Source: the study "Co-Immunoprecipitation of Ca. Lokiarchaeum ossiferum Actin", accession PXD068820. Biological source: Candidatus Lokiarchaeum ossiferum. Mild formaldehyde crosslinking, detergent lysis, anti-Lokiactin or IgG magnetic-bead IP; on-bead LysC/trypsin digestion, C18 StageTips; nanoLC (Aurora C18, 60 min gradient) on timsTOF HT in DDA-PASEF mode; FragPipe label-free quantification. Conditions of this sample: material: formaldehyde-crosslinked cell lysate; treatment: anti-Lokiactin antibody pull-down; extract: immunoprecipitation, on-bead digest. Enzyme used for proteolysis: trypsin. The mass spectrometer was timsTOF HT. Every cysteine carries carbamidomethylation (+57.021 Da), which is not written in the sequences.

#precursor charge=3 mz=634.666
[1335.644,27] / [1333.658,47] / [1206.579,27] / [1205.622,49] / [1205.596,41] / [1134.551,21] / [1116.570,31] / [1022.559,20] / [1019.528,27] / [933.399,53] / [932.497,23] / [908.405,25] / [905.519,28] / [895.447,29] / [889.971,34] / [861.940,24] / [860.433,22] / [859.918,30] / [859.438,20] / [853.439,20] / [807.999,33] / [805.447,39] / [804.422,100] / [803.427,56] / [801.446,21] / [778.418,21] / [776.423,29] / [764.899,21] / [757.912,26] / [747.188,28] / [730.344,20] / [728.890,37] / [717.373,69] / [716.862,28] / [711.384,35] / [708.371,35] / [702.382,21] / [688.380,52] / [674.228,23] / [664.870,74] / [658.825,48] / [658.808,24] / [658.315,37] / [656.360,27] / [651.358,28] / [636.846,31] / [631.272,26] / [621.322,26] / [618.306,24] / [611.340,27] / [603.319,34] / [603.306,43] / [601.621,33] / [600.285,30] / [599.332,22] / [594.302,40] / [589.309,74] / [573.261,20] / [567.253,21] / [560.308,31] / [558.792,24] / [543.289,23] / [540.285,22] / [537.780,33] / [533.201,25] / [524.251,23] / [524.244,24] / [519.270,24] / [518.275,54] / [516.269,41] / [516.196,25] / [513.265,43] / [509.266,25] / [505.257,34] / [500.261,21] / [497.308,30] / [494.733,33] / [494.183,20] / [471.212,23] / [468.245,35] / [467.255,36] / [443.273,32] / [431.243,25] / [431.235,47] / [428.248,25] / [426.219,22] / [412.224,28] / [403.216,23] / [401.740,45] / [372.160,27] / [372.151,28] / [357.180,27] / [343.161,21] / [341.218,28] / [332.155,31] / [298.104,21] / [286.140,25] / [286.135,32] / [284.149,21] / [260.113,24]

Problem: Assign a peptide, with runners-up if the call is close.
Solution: LAGDIVQADSMIVASHFK, very high

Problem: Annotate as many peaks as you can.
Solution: 286.140 is internal GDI | 341.218 is internal IVQ | 357.180 is b4 | 431.235 is internal SMIV | 431.243 is y3 | 500.261 is y4-H2O | 518.275 is y4 | 589.309 is y5 | 594.302 is y11-H2O^2 | 603.306 is y11^2 | 658.315 is y12-H2O^2 | 658.825 is y12-NH3^2 | 688.380 is y6 | 716.862 is y13^2 | 764.899 is y14-NH3^2 | 801.446 is y7 | 859.438 is y16^2 | 932.497 is y8 | 1019.528 is y9 | 1116.570 is y10-H2O | 1134.551 is y10 | 1205.596 is y11 | 1333.658 is y12